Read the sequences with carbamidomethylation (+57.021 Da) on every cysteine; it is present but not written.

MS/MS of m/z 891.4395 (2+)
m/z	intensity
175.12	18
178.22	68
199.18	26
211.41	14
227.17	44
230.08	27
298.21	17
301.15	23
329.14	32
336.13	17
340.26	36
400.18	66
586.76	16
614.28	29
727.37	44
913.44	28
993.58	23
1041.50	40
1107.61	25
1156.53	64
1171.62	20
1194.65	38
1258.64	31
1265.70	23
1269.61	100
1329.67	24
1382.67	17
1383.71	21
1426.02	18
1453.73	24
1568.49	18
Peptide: DGGVAIIDQWICAHAR
Probability: 99%
Modified residues: only the fixed ones
Formula: C77H120N24O23S
Theoretical neutral mass: 1780.8679 Da
Precursor error: -1.9 ppm
Intensity explained: 59%
Cleavages seen: 10 of 15
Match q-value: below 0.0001
Protein: GDP-fucose protein O-fucosyltransferase 2 (POFUT2, Q9Y2G5)
Species: Homo sapiens
Measured neutral mass: 1780.864 Da
Order taken from the database: D1-G3, C12-A15
Identified fragments: y1 (175.12), y5 (614.28), y6 (727.37), y7 (913.44), y8 (1041.50), y9 (1156.53), y10 (1269.61), y12 (1453.73), b3 (230.08), b4 (329.14), b5 (400.18), a4 (301.15), int. II-CO (199.18), int. II (227.17), int. AII (298.21)

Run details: Sample origin: Homo sapiens. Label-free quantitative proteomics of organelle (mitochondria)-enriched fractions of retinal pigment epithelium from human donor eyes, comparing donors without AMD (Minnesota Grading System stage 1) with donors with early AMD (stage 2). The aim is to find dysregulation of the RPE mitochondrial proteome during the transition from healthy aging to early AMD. Sample details: material: retinal pigment epithelium, organelle-enriched fraction; clinical group: early AMD (Minnesota Grading System stage 2). Proteins were subjected to digestion with trypsin. Tandem mass spectra were obtained on Orbitrap Fusion Lumos.